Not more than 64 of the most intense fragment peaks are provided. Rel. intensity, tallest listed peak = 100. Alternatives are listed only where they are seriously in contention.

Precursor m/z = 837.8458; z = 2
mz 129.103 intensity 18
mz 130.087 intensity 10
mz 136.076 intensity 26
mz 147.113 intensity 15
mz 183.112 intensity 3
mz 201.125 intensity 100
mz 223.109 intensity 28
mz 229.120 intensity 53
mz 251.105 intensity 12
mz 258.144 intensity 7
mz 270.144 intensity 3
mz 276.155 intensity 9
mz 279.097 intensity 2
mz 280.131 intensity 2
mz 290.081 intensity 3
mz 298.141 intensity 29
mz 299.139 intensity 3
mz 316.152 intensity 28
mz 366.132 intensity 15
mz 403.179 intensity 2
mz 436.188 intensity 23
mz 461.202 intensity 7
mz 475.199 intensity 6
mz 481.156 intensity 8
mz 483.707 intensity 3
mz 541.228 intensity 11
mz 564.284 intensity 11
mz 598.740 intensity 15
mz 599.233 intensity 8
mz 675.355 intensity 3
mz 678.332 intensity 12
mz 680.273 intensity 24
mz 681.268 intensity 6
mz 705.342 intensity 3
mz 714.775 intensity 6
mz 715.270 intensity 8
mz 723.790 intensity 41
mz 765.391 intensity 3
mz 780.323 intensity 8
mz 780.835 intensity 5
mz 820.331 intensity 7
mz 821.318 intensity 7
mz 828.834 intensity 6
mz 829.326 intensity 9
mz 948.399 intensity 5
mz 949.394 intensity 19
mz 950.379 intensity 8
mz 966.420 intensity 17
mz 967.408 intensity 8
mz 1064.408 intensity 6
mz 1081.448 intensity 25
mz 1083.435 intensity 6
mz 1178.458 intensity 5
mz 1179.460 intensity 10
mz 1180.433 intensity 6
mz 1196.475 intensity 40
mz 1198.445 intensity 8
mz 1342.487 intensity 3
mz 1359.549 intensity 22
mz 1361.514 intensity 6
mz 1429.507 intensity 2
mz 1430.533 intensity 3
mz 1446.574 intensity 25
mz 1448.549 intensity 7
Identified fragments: 147.113 [y1], 276.155 [y2], 436.188 [y3], 564.284 [y4], 678.332 [y5], 966.420 [y7], 1081.448 [y8], 541.228 [y8²⁺], 1196.475 [y9], 598.740 [y9²⁺], 1359.549 [y10], 680.273 [y10²⁺], 1446.574 [y11], 723.790 [y11²⁺], 780.323 [y12²⁺], 229.120 [b2], 316.152 [b3], 129.103 [y1-H2O], 130.087 [y1-NH3], 258.144 [y2-H2O], 948.399 [y7-H2O], 949.394 [y7-NH3], 475.199 [y7-NH3²⁺], 1178.458 [y9-H2O], 1179.460 [y9-NH3], 715.270 [y11-NH3²⁺], 298.141 [b3-H2O], 461.202 [b4-H2O], 201.125 [a2], 828.834 [precursor-H2O²⁺], 829.326 [precursor-NH3²⁺], 223.109 [internal-SY-CO], 251.105 [internal-SY], 279.097 [internal-YD], 290.081 [internal-C[Carbamidomethyl]E], 366.132 [internal-SYD], 403.179 [internal-C[Carbamidomethyl]NK], 481.156 [internal-SYDD], 136.076 [immonium Y]
Ranking:
- DLSYDDQC[Carbamidomethyl]NKC[Carbamidomethyl]EK, confident, 99%
Modified residues: carbamidomethylation on C8 and carbamidomethylation on C11; Molecular formula: C66H103N19O28S2; Calculated mass: 1673.6661 Da; Precursor mass error: +6.5 ppm; Bonds covered: 11 of 12; Precursor neutral mass: 1673.677 Da; Order taken from the database: Q7-C8

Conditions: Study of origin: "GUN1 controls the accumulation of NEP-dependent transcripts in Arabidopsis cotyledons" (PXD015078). The sample is from Arabidopsis thaliana. Experimental condition: strain: Col-0; genotype: wild type; material: seedlings (cotyledons); treatment: lincomycin; time: 6 days after sowing; extract: soluble protein fraction. Proteolytic enzyme: trypsin. Measured on Q Exactive.